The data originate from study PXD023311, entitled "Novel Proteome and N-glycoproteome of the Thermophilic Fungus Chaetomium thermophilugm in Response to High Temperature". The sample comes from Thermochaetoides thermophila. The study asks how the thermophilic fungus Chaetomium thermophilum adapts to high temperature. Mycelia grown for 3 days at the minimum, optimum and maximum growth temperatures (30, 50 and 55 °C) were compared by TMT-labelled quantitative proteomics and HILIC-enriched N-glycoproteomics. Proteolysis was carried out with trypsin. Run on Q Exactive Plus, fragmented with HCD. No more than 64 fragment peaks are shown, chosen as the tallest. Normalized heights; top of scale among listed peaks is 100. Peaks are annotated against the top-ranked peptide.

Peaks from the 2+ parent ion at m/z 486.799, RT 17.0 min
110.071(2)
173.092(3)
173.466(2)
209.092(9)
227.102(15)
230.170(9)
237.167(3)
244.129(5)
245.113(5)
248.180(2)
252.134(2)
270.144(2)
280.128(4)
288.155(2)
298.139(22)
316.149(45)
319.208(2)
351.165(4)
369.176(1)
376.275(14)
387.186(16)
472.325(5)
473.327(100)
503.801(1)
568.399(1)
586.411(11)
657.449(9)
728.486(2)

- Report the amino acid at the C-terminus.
  Lysine (K).

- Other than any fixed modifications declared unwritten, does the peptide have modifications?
  Yes, it carries acetylation on the N-terminus and a TMT 6/10/11-plex tag on K7.

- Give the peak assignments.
  int. TA at 173.092, b2-18 at 227.102, cleaved tag at 230.170, int. TAA at 244.129, b2 at 245.113, a3 at 288.155, b3-18 at 298.139, b3 at 316.149, b4-18 at 369.176, y1 at 376.275, b4 at 387.186, y2 at 473.327, y3-18 at 568.399, y3 at 586.411, y4 at 657.449, y5 at 728.486

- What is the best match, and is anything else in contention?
  (+42.01)-TTAALPK(+229.16) (prob. 99%)

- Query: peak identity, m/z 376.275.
  Ion: y1. m/z: 376.275. Corresponds to the last residue (K), charge 1+.

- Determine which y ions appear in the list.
  y1, y2, y3, y4 and y5.

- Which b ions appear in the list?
  b2, b3 and b4.